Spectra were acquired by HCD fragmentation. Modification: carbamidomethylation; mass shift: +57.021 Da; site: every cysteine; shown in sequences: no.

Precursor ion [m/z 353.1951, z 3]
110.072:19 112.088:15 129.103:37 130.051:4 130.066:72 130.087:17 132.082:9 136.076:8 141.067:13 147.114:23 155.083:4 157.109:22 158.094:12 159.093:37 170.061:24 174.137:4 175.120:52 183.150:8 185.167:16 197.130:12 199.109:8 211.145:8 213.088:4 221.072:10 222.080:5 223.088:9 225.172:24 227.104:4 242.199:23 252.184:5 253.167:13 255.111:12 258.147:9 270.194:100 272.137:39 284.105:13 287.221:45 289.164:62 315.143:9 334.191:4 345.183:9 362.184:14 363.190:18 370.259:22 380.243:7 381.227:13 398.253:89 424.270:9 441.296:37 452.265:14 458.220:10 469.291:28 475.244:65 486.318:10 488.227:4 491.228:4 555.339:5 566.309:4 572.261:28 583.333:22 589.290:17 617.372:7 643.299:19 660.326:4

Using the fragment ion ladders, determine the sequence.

Precursor: m/z 353.1951; charge: 3+; neutral mass: 1056.563 Da.

The y series goes from the C-terminus, and its starting value is water plus a proton (19.018):
y1 175.120: +156.102 = R
y2 289.164: +114.044 = N
y3 475.244: +186.080 = W
y4 589.290: +114.046 = N
y5 660.326: +71.036 = A
Gap between the last y ion and the whole peptide (MH+): 397.24 = a stretch that the mass alone does not identify

From a start of one proton (1.007), the b ions read from the N-terminal end:
b2 270.194: +269.187 = a gap consistent with L/I + R
b3 398.253: +128.059 = Q
b4 469.291: +71.038 = A
b5 583.333: +114.042 = N
Final b -> MH+ less water: 456.23 = a stretch that the mass alone does not identify

Combined: <gap 269.187>QANWNR. These steps give only the mass of each gap.

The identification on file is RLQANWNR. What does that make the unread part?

269.187: RL, 269.185 by calculation
Its calculated mass is 1056.558 Da, and the precursor gives 1056.563.

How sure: high, 99%
Ion assignments: 175.12 is y1, 289.16 is y2, 475.24 is y3, 589.29 is y4, 660.33 is y5, 270.19 is b2, 398.25 is b3, 469.29 is b4, 583.33 is b5, 157.11 is y1-H2O, 158.09 is y1-NH3, 272.14 is y2-NH3, 458.22 is y3-NH3, 572.26 is y4-NH3, 643.30 is y5-NH3, 252.18 is b2-H2O, 253.17 is b2-NH3, 380.24 is b3-H2O, 381.23 is b3-NH3, 452.27 is b4-NH3, 566.31 is b5-NH3, 242.20 is a2, 370.26 is a3, 441.30 is a4, 555.34 is a5, 112.09 is imm R-NH3, 159.09 is imm W